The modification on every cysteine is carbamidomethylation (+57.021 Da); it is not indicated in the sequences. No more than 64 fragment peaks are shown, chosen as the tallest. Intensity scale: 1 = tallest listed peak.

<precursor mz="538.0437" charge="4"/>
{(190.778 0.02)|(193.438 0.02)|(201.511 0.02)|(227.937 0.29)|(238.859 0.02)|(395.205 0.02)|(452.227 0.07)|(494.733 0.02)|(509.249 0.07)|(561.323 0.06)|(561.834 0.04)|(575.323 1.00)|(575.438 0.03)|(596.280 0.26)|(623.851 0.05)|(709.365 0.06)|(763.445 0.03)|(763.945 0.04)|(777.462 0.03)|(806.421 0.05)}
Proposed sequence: REELPSLRPAPPPISGGGYR (0.90)
PTMs: none; Precursor error: +0.8 ppm; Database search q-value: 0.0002; Taxon: Heterocephalus glaber; Measured neutral mass: 2148.146 Da; Residues the ladder does not order: R1-A10, G18-R20
Annotation:
{(190.778 0.02) unassigned|(193.438 0.02) unassigned|(201.511 0.02) unassigned|(227.937 0.29) unassigned|(238.859 0.02) unassigned|(395.205 0.02) y3|(452.227 0.07) y4|(494.733 0.02) unassigned|(509.249 0.07) y5|(561.323 0.06) unassigned|(561.834 0.04) unassigned|(575.323 1.00) b10++|(575.438 0.03) unassigned|(596.280 0.26) y6|(623.851 0.05) b11++|(709.365 0.06) y7|(763.445 0.03) unassigned|(763.945 0.04) unassigned|(777.462 0.03) unassigned|(806.421 0.05) y8}

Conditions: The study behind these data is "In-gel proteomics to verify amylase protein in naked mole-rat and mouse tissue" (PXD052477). Species listed for the study: Mus musculus and Heterocephalus glaber. Sample conditions: extract: in-gel tryptic digest. Protease used: trypsin. The measurements used Orbitrap Exploris 480 as the mass spectrometer and HCD for fragmentation.